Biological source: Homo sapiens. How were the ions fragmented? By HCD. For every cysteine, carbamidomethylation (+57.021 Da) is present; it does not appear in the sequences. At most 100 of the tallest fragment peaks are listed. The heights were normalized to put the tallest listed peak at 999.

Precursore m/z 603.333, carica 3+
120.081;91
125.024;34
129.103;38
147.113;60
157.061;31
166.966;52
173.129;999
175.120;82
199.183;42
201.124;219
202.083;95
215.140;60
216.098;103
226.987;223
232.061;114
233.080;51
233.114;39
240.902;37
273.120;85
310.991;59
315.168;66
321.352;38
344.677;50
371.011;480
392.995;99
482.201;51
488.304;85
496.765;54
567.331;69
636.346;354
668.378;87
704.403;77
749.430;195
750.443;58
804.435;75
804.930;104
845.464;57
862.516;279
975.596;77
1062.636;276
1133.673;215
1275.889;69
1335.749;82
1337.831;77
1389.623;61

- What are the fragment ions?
  173.129 a2, 636.346 y5, 862.516 y7, 1062.636 y9, 201.124 b2, 1133.673 y10, 749.430 y6, 804.930 y15(2+) iso1, 202.083 internal NS, 120.081 imm F, 668.378 y12(2+), 273.120 internal NSA, 488.304 y8(2+), 1335.749 y12, 175.120 y1, 975.596 y8, 804.435 y15(2+), 315.168 b3

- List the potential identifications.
  1) SLNSAMAASILLFEGKR, probability 0.99

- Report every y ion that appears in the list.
  y1, y5, y6, y7, y8, y9, y10, y12 and y15.

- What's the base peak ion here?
  m/z 173.129 is assigned as a2, that is, the first 2 residues (SL), charge 1+, minus CO.

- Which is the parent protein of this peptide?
  rRNA methyltransferase 3, mitochondrial (MRM3, Q9HC36), residues 388 to 404.